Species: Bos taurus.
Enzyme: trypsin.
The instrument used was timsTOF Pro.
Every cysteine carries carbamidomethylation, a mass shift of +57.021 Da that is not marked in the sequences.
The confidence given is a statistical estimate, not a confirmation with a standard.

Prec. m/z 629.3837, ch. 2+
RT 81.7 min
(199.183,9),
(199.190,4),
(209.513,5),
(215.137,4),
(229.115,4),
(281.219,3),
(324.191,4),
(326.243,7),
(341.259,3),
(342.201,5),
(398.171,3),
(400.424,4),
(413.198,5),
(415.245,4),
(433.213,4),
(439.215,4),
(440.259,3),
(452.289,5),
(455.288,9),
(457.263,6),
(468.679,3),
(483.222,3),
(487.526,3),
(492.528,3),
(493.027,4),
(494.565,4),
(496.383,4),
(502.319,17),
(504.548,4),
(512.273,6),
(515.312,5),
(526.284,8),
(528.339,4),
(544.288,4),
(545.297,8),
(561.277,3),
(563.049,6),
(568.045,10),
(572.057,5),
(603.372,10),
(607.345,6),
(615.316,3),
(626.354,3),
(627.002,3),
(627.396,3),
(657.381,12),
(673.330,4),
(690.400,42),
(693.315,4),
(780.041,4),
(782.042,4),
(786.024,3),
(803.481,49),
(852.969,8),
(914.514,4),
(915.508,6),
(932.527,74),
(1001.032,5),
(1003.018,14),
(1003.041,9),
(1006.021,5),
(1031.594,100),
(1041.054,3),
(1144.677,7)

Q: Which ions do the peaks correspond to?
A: [(502.319, "y4"), (603.372, "y5"), (690.400, "y6"), (803.481, "y7"), (932.527, "y8"), (1031.594, "y9"), (1144.677, "y10"), (326.243, "b3"), (455.288, "b4"), (914.514, "y8-H2O"), (915.508, "y8-NH3"), (215.137, "int. TL"), (229.115, "int. VE"), (324.191, "int. LVE-H2O"), (342.201, "int. LVE"), (457.263, "int. TLLE")]

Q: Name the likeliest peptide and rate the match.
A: ILVELSTLLEK (confidence 0.99)

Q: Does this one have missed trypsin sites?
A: No, none.

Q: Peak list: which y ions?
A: y4, y5, y6, y7, y8, y9 and y10.

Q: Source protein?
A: Myoferlin (MYOF, F1N3I4), residues 536 to 546.

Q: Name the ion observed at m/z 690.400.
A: m/z 690.400 is identified as y6, representing the last 6 residues (STLLEK), charge 1+.